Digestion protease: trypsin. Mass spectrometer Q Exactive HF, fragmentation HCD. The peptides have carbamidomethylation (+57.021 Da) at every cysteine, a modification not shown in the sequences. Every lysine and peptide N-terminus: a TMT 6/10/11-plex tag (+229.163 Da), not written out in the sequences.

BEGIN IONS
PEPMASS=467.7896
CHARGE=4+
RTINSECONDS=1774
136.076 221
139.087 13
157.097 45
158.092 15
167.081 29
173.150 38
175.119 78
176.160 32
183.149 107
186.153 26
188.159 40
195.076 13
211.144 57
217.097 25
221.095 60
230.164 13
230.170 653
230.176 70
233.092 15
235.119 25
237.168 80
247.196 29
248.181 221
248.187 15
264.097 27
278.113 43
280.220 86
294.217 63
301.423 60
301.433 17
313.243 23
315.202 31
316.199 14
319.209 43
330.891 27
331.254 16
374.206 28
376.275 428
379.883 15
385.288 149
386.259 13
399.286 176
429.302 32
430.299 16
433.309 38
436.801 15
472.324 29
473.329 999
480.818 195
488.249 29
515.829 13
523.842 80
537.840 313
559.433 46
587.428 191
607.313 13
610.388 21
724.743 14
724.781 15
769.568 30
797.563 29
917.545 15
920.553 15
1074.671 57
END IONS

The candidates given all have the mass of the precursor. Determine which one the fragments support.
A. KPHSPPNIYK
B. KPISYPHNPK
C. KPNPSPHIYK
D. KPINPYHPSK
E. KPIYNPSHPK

Chosen: E (KPIYNPSHPK). b and y ions matched: 3 for A, 7 for B, 3 for C, 5 for D and 11 for E.

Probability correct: 0.99
What each peak is:
y1+: 376.275
y2+: 473.329
y2++: 237.168
y3+: 610.388
b1+: 587.428
b1++: 294.217
b3+: 797.563
b3++: 399.286
b4++: 480.818
b5+: 1074.671
b5++: 537.840
a1+: 559.433
a3+: 769.568
PI-CO internal: 183.149
PI internal: 211.144
HP internal: 235.119
YN internal: 278.113
PIY internal: 374.206
PIYN internal: 488.249
immonium Y: 136.076
whole tag: 230.170